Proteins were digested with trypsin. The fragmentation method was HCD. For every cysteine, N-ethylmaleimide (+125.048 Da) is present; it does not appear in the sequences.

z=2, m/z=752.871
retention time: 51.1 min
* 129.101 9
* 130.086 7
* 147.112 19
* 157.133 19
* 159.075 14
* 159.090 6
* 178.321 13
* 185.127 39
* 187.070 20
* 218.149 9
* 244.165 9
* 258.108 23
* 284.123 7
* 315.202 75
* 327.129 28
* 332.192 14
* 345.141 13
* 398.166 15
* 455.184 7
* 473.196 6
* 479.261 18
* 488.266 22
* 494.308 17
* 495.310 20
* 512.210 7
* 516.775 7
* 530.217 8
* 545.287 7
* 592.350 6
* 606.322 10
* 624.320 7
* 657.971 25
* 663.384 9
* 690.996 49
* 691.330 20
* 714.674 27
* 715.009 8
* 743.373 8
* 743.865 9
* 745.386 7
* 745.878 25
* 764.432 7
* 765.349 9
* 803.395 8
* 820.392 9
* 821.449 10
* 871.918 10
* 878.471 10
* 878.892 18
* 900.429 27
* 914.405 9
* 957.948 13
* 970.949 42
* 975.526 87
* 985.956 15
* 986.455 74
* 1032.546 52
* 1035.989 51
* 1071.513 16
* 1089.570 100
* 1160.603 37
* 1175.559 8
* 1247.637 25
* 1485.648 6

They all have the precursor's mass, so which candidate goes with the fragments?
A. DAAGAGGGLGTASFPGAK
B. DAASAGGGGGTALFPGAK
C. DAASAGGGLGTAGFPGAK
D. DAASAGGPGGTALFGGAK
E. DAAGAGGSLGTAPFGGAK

Answer D: DAASAGGPGGTALFGGAK.

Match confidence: 0.99
Marked peaks: y13 = 1089.570; y11 = 975.526; y12 = 1032.546; internal AL = 185.127; y14 = 1160.603; b4-H2O = 327.129; y15 = 1247.637; b3 = 258.108; y11++ = 488.266; b2 = 187.070; y1 = 147.112; internal AL-CO = 157.133; y5 = 479.261; b5-H2O = 398.166; a2 = 159.075; y4 = 332.192; b4 = 345.141; y10 = 878.471; y9 = 821.449; p-H2O++ = 743.865; y2 = 218.149; y1-H2O = 129.101; y7 = 663.384; b7 = 530.217; b7-H2O = 512.210; y1-NH3 = 130.086; b6-H2O = 455.184; y13++ = 545.287; y15++ = 624.320; y12++ = 516.775; y8 = 764.432; b6 = 473.196; y6 = 592.350